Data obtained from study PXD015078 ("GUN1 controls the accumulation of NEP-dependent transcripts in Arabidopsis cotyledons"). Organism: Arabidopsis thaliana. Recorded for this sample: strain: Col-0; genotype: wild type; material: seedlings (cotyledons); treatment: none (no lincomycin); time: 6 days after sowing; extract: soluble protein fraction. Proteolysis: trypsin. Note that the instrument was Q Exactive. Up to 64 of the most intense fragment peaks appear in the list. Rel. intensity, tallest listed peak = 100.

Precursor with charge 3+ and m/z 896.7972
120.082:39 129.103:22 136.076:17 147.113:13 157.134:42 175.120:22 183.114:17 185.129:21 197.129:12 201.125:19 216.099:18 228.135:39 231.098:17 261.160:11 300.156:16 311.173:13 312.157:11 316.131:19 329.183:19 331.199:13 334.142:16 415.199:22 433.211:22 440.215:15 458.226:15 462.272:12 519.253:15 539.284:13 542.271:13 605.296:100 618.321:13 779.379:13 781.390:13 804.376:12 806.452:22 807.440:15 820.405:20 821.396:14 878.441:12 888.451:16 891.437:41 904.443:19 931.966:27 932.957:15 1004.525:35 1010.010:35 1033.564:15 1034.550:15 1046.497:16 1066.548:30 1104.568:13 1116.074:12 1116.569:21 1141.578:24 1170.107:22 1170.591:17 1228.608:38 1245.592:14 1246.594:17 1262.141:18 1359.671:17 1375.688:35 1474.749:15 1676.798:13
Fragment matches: 157.134 -> int LA-28, 891.437 -> y7, 120.082 -> immonium F, 228.135 -> b2, 1228.608 -> y10, 1375.688 -> y11, 1010.010 -> y18^2, 1004.525 -> y8, 1066.548 -> y19^2, 931.966 -> y16^2, 1141.578 -> y9, 175.120 -> y1, 1116.569 -> y20^2 13C, 185.129 -> int LA, 820.405 -> y6, 329.183 -> b3, 216.099 -> int NT, 231.098 -> int TE, 888.451 -> y15^2, 440.215 -> b4-18, 1474.749 -> y12, 458.226 -> b4, 519.253 -> y4, 781.390 -> y13^2, 311.173 -> b3-18, 1676.798 -> y14, 618.321 -> y5, 539.284 -> b5-18, 1116.074 -> y20^2, 312.157 -> b3-17
Matches:
1) LNTEVLGVSVDSVFSHLAW(ox)VQTDR - very likely, 90%
Modifications: oxidation on W19
Molecular formula: C119H186N32O39
Order taken from the database: L1-N2, G7-V8, Q21-D23